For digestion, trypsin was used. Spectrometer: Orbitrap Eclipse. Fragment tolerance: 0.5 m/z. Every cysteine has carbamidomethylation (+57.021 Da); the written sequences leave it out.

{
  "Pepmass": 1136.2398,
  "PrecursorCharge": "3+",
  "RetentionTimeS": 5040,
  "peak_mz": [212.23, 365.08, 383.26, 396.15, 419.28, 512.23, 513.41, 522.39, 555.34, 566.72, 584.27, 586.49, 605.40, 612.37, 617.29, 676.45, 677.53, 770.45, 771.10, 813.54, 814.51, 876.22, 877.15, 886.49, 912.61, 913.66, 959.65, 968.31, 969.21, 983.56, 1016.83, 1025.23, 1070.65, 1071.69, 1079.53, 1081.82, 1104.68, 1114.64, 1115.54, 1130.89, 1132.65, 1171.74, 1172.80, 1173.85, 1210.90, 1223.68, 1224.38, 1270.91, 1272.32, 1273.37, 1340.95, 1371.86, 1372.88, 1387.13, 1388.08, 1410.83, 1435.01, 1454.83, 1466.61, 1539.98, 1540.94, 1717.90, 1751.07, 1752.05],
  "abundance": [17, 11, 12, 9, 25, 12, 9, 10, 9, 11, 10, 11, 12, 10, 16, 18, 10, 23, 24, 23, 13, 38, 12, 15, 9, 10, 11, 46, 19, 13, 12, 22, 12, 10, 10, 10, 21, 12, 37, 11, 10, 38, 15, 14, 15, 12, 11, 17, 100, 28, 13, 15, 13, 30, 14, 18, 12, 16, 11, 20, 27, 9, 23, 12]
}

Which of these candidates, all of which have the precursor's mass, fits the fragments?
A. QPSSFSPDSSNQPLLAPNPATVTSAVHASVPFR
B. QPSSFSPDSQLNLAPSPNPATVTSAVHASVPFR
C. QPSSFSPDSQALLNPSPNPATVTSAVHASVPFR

It is C, QPSSFSPDSQALLNPSPNPATVTSAVHASVPFR. Count of matched b and y ions: 17 for A, 18 for B and 21 for C.

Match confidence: 99%
Labelled peaks: b4-NH3 = 383.26; y3 = 419.28; y11(2+) = 586.49; y5 = 605.40; b6-NH3 = 617.29; y6 = 676.45; y6+i = 677.53; y7 = 813.54; y7+i = 814.51; y17(2+) = 876.22; y8 = 912.61; y19(2+) = 968.31; y9 = 983.56; y20(2+) = 1025.23; y10 = 1070.65; y10+i = 1071.69; y21(2+) = 1081.82; b11-H2O = 1114.64; b11-NH3 = 1115.54; b11 = 1132.65; y11 = 1171.74; y11+i = 1172.80; y12 = 1270.91; y25-H2O(2+) = 1272.32; y13 = 1371.86; y13+i = 1372.88; y27(2+) = 1387.13; b14-H2O = 1454.83; y15 = 1539.98; y17 = 1751.07; y17+i = 1752.05